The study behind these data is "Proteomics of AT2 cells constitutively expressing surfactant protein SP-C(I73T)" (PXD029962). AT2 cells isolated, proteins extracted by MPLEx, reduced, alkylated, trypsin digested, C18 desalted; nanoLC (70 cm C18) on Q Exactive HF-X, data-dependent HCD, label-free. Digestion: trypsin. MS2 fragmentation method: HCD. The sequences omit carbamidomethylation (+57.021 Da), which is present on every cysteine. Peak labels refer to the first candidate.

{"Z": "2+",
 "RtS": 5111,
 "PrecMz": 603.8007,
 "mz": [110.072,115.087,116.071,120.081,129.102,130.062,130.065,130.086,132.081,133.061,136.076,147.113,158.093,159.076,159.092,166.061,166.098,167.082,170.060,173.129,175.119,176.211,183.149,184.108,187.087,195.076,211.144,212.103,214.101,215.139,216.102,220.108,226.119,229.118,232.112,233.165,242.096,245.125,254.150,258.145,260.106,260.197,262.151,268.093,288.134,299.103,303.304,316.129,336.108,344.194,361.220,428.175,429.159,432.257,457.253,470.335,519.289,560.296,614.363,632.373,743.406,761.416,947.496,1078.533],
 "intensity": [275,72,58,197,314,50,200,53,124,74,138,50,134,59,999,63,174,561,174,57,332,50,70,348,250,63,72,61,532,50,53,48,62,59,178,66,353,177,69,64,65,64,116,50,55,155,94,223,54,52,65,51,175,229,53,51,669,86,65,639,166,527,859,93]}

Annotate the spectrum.
159.092 is imm(W), 947.496 is y8, 519.289 is y5, 632.373 is y6, 761.416 is y7, 242.096 is b2-H2O, 175.119 is y1, 432.257 is y4, 316.129 is internal WE, 232.112 is a2, 245.125 is y2-NH3, 429.159 is b3-NH3, 743.406 is y7-H2O, 158.093 is y1-NH3, 262.151 is y2, 1078.533 is y9, 361.220 is y3, 260.106 is b2, 614.363 is y6-H2O, 258.145 is internal SAV, 159.076 is internal SA, 288.134 is internal WE-CO, 344.194 is y3-NH3, 428.175 is b3-H2O

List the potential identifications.
QMWELSAVSR (0.99)

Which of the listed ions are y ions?
y1, y2, y3, y4, y5, y6, y7, y8 and y9.

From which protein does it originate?
Annexin A6 (Anxa6, P14824), residues 341 to 350; it is shared, with other genes numbering 1.